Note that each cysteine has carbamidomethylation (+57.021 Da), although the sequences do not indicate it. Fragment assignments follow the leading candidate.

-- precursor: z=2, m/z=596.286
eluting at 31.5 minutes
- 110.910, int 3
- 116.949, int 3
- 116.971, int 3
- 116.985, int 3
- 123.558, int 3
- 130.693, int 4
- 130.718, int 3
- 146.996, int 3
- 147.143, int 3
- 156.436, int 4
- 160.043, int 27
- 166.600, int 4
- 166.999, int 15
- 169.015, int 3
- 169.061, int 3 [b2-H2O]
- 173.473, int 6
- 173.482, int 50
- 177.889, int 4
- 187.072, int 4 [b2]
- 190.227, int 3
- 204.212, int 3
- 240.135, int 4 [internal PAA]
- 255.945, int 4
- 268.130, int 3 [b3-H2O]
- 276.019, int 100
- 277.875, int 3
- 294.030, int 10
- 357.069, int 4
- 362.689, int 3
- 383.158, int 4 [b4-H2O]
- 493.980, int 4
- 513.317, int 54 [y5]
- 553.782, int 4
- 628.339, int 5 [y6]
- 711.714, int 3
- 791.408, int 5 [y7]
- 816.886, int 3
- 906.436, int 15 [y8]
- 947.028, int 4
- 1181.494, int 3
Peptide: EGVDYDPAAVR 99%
Formula: C51H78N14O19
Monoisotopic mass: 1190.5568 Da
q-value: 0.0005
Observed mass: 1190.557 Da

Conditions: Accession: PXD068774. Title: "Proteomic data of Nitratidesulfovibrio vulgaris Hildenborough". The biological material was derived from Nitratidesulfovibrio vulgaris str. Hildenborough. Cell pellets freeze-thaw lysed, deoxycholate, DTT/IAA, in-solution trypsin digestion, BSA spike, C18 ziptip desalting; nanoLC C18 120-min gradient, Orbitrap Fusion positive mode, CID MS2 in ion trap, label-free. Sample details: strain: Hildenborough DSM 644; material: whole cell pellet; treatment: no sulfamethoxazole; dose: 0 µM; medium: hydrogen, acetate, sulfate; time: day 31, late stationary phase; extract: tryptic digest of crude extract. The protein sample was treated with trypsin for digestion. Spectra were acquired by HCD fragmentation; the instrument was Orbitrap Fusion.